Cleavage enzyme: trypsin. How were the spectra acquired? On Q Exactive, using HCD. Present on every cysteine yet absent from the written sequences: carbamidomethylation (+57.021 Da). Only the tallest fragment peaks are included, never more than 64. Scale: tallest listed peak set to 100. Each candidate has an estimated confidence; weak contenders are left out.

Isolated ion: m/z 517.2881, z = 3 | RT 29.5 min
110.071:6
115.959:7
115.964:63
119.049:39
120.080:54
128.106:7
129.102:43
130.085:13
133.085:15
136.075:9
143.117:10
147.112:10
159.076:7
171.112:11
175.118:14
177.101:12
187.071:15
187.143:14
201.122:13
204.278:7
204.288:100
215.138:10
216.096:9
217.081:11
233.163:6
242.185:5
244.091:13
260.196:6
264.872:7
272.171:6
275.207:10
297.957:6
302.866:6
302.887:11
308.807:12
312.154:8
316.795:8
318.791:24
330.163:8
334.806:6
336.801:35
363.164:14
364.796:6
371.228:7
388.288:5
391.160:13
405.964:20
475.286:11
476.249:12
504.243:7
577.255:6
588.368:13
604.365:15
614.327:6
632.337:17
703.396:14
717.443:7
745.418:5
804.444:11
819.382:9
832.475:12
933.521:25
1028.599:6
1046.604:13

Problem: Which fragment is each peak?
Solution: y1 (147.112), y2 (275.207), y3 (388.288), y5 (604.365), y6 (717.443), y7 (832.475), y8 (933.521), y9 (1046.604), b2 (171.112), b5 (504.243), y1-H2O (129.102), y1-NH3 (130.085), y9-H2O (1028.599), a2 (143.117), a5 (476.249), int. GEG (244.091), int. LTD-H2O (312.154), int. LTD (330.163), int. Q(deam)LK (371.228), int. GEGF (391.160), imm. F (120.080)

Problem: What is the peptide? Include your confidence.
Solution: IGEGFLTDLSQ(deam)LKK
Match confidence: 95%

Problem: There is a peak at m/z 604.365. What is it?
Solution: For m/z 604.365, the assignment is y5: the last 5 residues (SQLKK), charge 1+.

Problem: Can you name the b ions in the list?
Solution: b2 and b5.

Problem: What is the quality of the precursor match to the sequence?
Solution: Calculated m/z 517.2873 implies an error of +1.6 ppm.